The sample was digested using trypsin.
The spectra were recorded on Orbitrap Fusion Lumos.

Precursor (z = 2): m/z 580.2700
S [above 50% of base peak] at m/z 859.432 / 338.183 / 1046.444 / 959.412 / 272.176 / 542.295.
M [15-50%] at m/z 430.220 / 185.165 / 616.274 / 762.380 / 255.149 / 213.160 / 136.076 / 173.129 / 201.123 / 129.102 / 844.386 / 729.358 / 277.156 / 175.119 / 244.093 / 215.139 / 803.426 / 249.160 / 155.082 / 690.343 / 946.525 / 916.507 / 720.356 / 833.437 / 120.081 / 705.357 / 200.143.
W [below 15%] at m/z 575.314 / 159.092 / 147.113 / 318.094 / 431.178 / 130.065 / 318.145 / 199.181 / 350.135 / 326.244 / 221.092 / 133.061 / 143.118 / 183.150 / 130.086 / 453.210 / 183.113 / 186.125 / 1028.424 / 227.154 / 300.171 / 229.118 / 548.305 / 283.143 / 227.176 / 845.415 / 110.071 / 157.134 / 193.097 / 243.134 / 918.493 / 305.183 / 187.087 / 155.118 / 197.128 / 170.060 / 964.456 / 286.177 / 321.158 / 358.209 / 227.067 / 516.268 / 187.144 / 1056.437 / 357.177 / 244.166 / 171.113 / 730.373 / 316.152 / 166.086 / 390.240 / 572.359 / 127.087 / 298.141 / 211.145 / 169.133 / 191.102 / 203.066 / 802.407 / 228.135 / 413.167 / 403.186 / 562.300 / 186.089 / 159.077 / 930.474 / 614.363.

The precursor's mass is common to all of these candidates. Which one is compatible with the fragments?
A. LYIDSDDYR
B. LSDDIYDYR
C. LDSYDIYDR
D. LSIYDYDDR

Option B, LSDDIYDYR. For the b and y ions, the match counts are 6 for A, 11 for B, 6 for C and 4 for D.

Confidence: very high, 99%
Marked peaks: 136.076 immonium Y; 173.129 a_2+; 175.119 y_1+; 183.113 b_2-H2O+; 201.123 b_2+; 298.141 b_3-H2O+; 316.152 b_3+; 318.094 int(SDD); 321.158 y_2-NH3+; 338.183 y_2+; 403.186 a_4+; 413.167 b_4-H2O+; 431.178 b_4+; 453.210 y_3+; 616.274 y_4+; 729.358 y_5+; 844.386 y_6+; 959.412 y_7+; 1046.444 y_8+